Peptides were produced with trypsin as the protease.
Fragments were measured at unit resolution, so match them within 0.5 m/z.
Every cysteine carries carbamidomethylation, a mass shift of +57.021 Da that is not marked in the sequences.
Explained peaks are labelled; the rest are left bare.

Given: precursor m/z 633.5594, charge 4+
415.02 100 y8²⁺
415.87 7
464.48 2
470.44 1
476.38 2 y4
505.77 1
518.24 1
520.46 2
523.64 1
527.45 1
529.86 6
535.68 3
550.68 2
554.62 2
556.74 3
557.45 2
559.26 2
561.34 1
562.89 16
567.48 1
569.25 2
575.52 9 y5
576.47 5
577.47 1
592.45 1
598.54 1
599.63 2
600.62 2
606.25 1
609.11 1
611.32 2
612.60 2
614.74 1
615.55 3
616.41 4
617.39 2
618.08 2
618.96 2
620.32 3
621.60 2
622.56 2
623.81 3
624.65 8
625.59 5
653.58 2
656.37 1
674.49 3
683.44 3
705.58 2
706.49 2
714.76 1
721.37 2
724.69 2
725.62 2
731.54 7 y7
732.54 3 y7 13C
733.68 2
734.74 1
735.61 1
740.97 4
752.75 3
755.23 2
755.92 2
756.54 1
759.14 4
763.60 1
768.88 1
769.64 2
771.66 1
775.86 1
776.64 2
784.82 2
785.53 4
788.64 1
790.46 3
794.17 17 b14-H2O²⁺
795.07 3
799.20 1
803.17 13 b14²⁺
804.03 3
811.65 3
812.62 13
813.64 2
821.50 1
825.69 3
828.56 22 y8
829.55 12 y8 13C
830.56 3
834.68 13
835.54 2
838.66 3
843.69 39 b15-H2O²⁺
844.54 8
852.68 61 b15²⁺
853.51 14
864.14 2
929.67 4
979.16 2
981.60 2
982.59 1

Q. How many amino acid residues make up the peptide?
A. Residue count: 23.

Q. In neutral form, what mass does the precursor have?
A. It comes to 2530.208 Da, via (m/z − 1.00728) × 4.

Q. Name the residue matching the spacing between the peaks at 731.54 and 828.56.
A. That is a gap of 97.02, so it matches proline (P) (residue mass 97.05).

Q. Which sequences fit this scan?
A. EQTEGEYSALEHETVPGVVESLK
Confidence: firm

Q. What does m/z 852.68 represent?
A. The peak at m/z 852.68 is the ion b15²⁺, which here means the first 15 residues (EQTEGEYSALEHETV), charge 2+.